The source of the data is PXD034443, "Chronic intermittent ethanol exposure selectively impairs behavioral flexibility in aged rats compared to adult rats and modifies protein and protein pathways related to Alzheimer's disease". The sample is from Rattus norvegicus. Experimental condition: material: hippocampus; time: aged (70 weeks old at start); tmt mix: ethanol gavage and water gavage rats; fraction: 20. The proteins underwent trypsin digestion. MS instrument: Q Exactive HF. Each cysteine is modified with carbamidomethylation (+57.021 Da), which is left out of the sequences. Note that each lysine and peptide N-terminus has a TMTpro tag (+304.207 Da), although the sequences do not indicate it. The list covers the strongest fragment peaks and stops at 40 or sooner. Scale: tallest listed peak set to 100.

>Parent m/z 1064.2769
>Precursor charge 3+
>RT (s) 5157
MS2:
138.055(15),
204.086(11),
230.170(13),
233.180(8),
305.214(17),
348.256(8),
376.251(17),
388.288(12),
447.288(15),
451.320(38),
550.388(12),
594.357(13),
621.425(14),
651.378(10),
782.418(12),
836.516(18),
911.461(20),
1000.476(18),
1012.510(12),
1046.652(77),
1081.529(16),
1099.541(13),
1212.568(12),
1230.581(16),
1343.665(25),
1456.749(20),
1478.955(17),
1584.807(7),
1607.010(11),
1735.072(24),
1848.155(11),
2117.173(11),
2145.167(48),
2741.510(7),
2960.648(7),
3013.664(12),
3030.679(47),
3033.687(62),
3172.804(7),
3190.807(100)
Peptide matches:
- AAFGMETSMLLGAQKPLSQAVK [0.99]
Elemental formula: C124[13C]21H243N29[15N]6O39S2
Mass error: +0.4 ppm
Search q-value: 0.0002
Precursor neutral mass: 3189.809 Da
Residues the ladder does not order: G12-A13, P16-L17, S18-Q19
Matched peaks: intact tag at 305.21, a_1 at 348.26, b_1 at 376.25, b_2 at 447.29, y_1 at 451.32, y_2 at 550.39, b_3 at 594.36, y_3 at 621.43, b_4 at 651.38, b_5 at 782.42, y_5 at 836.52, b_6 at 911.46, b_7 at 1012.51, y_7 at 1046.65, b_8-18 at 1081.53, b_8 at 1099.54, b_9-18 at 1212.57, b_9 at 1230.58, b_10 at 1343.67, b_11 at 1456.75, y_8 at 1478.96, b_13 at 1584.81, y_9 at 1607.01, y_11 at 1735.07, y_12 at 1848.16, a_15 at 2117.17, b_15 at 2145.17, precursor at 3190.81